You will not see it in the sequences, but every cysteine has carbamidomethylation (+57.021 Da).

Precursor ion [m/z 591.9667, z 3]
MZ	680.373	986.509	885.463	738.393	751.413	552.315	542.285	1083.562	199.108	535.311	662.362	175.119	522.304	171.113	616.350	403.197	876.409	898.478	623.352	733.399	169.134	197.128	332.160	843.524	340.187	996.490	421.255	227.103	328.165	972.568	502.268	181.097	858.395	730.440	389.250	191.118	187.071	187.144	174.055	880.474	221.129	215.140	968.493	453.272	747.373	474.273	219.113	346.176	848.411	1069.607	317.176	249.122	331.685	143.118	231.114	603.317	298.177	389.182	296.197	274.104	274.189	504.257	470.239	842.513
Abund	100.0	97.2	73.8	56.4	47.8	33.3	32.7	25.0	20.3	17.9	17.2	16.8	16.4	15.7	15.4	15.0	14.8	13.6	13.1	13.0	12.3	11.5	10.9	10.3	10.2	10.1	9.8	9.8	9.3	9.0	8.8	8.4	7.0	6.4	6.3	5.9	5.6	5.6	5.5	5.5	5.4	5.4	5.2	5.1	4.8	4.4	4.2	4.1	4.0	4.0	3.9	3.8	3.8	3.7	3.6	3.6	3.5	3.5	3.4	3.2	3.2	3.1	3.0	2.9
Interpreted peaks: 175.119 y1+ +R, 274.189 y2+ +V, 421.255 y3+ +F, 522.304 y4+ +T, 623.352 y5+ +T, 680.373 y6+ +G, 751.413 y7+ +A, 898.478 y8+ +F, 332.160 b2+ +LW(diox), 403.197 b3+ +A, 502.268 b4+ +V, 603.317 b5+ +T, 747.373 b7+ +SG, 876.409 b8+ +E, 662.362 y6-H2O+, 331.685 y6-H2O++, 733.399 y7-H2O+, 880.474 y8-H2O+, 858.395 b8-H2O+, 474.273 a4+, 848.411 a8+, 274.104 int. SGE, 389.182 int. W(diox)AV
Candidate peptides:
1) LW(diox)AVTSGEFAGTTFVR, 0.90
PTMs: dioxidation on W2
Error: +2.8 ppm
Bonds covered: 13 of 15
Source protein: Bet v1-like protein (SMACR_00808, A0A8S8ZYQ9)
Residues: 105-120
Organism: Sordaria macrospora
Precursor neutral mass: 1772.878 Da

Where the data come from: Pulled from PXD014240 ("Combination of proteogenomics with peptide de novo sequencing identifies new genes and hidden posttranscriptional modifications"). Organism of origin: Sordaria macrospora. Sample details: strain: R19027 (wild type); genotype: wild type; genome: PRJNA391581; material: mycelium; time: 7 days; medium: BMM liquid medium; method: trypsin digestion, pH 8. Protease: trypsin.